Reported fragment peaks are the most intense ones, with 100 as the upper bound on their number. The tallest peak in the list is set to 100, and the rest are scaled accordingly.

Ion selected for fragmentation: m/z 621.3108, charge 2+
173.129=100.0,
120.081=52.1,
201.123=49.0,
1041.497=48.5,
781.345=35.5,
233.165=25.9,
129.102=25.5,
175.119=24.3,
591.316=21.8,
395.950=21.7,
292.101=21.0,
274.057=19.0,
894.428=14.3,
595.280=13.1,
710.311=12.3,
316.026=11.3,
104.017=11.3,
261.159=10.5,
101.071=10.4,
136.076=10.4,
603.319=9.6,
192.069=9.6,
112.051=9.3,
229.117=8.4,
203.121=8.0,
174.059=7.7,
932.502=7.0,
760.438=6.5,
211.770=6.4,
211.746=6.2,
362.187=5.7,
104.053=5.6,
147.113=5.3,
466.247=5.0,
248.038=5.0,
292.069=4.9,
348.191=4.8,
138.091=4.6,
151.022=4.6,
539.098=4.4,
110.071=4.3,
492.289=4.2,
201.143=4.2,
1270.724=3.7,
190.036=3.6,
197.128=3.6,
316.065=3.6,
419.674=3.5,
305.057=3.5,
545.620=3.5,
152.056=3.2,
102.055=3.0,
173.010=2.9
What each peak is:
a2 173.129
immonium F 120.081
b2 201.123
y8 1041.497
y6 781.345
FL-CO internal 233.165
y1 175.119
y7 894.428
y4 595.280
y5 710.311
FL internal 261.159
immonium Q 101.071
immonium Y 136.076
b3 348.191
immonium E 102.055
Matches: {"TVFLADEYQR": "firm"}
Modified residues: none
Monoisotopic mass: 1240.6088 Da
Precursor mass error: -1.4 ppm
Cleavages seen: 6 of 9
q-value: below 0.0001
Organism: Bacillus subtilis
Order not shown by the fragments: T1-V2, E7-Q9

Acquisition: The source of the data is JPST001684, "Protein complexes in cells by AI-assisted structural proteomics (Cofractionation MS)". The sample material stems from Bacillus subtilis subsp. subtilis str. 168. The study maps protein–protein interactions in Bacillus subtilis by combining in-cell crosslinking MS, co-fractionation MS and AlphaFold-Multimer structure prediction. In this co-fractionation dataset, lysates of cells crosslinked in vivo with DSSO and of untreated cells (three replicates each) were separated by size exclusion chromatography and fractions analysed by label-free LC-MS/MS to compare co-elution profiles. The sample: strain: 168. Proteolytic enzyme: trypsin. The experiment used Q Exactive as its mass spectrometer.